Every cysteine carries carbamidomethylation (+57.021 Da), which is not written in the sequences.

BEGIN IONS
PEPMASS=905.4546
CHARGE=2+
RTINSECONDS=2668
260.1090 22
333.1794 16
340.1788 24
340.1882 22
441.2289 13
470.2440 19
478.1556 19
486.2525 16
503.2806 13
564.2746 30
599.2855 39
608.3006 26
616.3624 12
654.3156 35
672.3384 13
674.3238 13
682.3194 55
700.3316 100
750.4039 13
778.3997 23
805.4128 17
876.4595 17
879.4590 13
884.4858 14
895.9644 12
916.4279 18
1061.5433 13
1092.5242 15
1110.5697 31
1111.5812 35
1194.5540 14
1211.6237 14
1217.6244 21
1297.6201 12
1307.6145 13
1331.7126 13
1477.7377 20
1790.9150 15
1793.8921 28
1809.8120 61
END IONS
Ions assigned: 260.1090 = b2, 333.1794 = y3, 340.1882 = int PIE, 470.2440 = b4, 486.2525 = y5-NH3, 503.2806 = y5, 599.2855 = b5, 608.3006 = int PEGPNI, 616.3624 = y6, 672.3384 = a6, 682.3194 = b6-H2O, 700.3316 = b6, 884.4858 = y9, 1110.5697 = y11, 1111.5812 = y11 isotope, 1194.5540 = b11, 1211.6237 = y12, 1307.6145 = b12, 1477.7377 = b14
Top candidate: VCPIETPEGPNIGLINS
Confidence: high
Could also be: none close
Mods: only the fixed ones; Molecular formula: C78H128N20O27S; Monoisotopic mass: 1808.8979 Da; Precursor mass error: -1.8 ppm; Neutral mass: 1808.895 Da; Order not shown by the fragments: V1-C2, P3-I4, P7-E8, G9-N11, G13-L14, I15-S17

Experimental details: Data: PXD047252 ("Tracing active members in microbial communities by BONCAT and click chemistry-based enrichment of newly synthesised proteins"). Organisms in this study: Saccharomyces cerevisiae and Escherichia coli str. K-12 substr. W3110. Recorded for this sample: extract: newly synthesised protein eluate (amino acid-blocked streptavidin beads). The digestion used trypsin. Measurements were performed with Bruker Daltonics timsTOF series as the instrument.